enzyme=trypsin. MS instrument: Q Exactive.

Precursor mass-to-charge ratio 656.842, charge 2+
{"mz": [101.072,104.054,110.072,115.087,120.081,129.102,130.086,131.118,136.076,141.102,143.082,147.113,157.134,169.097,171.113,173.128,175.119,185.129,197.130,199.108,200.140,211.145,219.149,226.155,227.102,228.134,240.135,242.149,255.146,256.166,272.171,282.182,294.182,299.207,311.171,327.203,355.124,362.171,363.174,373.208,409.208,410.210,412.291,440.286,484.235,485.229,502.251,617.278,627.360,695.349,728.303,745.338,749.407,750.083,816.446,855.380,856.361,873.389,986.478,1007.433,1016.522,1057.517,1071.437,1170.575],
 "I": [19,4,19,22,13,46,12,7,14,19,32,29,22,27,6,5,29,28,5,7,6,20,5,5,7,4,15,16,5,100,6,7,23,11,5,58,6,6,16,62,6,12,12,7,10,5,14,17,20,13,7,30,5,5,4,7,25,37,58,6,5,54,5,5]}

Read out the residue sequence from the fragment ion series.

Precursor neutral mass is 1311.669 Da (m/z 656.842, charge state 2+).

y series, reading in from the C-terminus, initial value water plus a proton (19.018):
y1 147.113: +128.095 = K
y3 373.208: +226.095 = a gap that may be E + P (this step gives no order)
y4 502.251: +129.043 = E
y5 617.278: +115.027 = D
y6 745.338: +128.060 = Q
y7 873.389: +128.051 = Q
y8 986.478: +113.089 = L/I
y9 1057.517: +71.039 = A
From the final y ion to the whole peptide (MH+): 255.16 = a gap that may be R + V (this step gives no order)

Stepping through the b ions from the N-terminus, beginning from a proton (1.007):
b2 143.082: +142.075 = maybe A + A
b3 256.166: +113.084 = L/I
b4 327.203: +71.037 = A
b5 440.286: +113.083 = L/I

What the steps support is <gap 142.075>LALQQDE<gap 226.095>K; they leave the rest open. L stands for leucine or isoleucine, which have the same mass.

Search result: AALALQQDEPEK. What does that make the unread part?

The gap of 142.075 is AA, calculated 142.074.
The gap of 226.095 is PE, calculated 226.095.
Calculated mass 1311.667 Da; observed 1311.669 Da.

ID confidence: secure
Interpreted peaks: 101.07 imm Q, 115.09 a2, 129.10 y1-H2O, 130.09 y1-NH3, 143.08 b2, 147.11 y1, 157.13 internal AL-CO, 185.13 internal AL, 199.11 internal EP-CO, 227.10 internal EP, 242.15 internal LQ, 256.17 b3, 299.21 a4, 327.20 b4, 373.21 y3, 412.29 a5, 440.29 b5, 484.24 y4-H2O, 485.23 y4-NH3, 502.25 y4, 617.28 y5, 728.30 y6-NH3, 745.34 y6, 855.38 y7-H2O, 856.36 y7-NH3, 873.39 y7, 986.48 y8, 1057.52 y9